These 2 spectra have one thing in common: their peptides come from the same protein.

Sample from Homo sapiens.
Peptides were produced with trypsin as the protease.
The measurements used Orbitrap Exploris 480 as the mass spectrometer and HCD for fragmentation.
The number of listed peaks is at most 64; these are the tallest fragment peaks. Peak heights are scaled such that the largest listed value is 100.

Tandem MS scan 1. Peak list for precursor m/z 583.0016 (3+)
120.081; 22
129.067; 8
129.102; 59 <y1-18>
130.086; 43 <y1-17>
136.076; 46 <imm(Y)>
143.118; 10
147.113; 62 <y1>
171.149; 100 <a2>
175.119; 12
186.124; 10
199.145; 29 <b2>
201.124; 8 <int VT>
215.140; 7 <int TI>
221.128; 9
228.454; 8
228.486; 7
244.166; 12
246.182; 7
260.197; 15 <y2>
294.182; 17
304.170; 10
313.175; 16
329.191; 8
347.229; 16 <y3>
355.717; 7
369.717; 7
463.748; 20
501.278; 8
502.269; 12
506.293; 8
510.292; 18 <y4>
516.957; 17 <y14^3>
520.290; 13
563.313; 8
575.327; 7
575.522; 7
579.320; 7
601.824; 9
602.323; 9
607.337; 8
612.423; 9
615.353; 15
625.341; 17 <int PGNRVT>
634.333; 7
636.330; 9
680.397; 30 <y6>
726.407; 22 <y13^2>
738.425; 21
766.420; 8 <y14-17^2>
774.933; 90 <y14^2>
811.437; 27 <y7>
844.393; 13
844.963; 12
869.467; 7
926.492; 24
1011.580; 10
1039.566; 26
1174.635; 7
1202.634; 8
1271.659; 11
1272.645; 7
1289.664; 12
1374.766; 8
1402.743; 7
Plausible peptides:
1. VVPGNRVTIMGIYSIK, probability 0.99

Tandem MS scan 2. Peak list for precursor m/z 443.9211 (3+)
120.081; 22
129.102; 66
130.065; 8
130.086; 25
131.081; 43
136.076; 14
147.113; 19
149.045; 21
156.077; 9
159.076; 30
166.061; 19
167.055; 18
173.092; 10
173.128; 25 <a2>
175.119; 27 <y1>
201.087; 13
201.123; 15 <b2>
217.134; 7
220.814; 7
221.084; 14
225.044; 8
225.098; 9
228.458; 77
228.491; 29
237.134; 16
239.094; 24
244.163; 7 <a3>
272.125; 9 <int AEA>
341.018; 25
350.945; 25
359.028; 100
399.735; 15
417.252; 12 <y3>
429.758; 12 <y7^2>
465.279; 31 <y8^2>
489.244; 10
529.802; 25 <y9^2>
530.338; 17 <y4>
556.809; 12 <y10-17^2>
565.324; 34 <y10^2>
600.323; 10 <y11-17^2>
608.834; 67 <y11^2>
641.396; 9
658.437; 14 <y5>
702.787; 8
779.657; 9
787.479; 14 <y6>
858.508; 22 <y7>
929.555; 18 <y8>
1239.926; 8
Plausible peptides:
1. LSAEAAEKLKNR, probability 0.99

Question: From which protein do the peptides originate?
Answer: DNA replication licensing factor MCM5 (MCM5, P33992).

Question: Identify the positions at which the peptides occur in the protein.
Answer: VVPGNRVTIMGIYSIK (257-272), LSAEAAEKLKNR (574-585).

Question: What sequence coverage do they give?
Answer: That is 28 of 734 residues, so 4%.